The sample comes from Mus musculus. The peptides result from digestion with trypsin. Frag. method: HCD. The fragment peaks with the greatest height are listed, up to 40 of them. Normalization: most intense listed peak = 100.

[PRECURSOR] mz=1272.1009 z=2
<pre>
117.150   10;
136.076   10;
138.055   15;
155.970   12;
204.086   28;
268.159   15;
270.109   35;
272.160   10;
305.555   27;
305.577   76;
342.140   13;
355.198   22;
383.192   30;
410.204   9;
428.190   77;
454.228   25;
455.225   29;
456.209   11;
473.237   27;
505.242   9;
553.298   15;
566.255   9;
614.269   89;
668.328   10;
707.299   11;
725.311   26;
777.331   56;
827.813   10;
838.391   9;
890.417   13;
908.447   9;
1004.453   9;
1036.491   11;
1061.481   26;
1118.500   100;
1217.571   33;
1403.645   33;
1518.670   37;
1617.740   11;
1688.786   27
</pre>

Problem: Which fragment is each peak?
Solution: 136.076 is Imm-Y | 268.159 is y2 | 270.109 is int(PDG) | 272.160 is b3 | 383.192 is int(PDGL) | 428.190 is y3 | 454.228 is int(PDGLA) | 455.225 is b5-H2O | 456.209 is b5-NH3 | 473.237 is b5 | 553.298 is int(PDGLAV) | 614.269 is y4 | 725.311 is b8-NH3 | 777.331 is y5 | 838.391 is b9-NH3 | 890.417 is y6 | 908.447 is b10-H2O | 1004.453 is y7 | 1061.481 is y8 | 1118.500 is y9 | 1217.571 is y10 | 1403.645 is y11 | 1518.670 is y12 | 1617.740 is y13 | 1688.786 is y14

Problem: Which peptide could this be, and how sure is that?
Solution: TGLSNPDGLAVDWVGGNLYWC[+57.0215]DK[+6.0201] - very strong

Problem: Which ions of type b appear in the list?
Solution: b3 and b5.

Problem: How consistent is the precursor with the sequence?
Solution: With a calculated m/z of 1272.1020, the error comes to -0.8 ppm.

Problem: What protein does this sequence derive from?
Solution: Prolow-density lipoprotein receptor-related protein 1 (Lrp1, Q91ZX7), residues 3100 to 3122.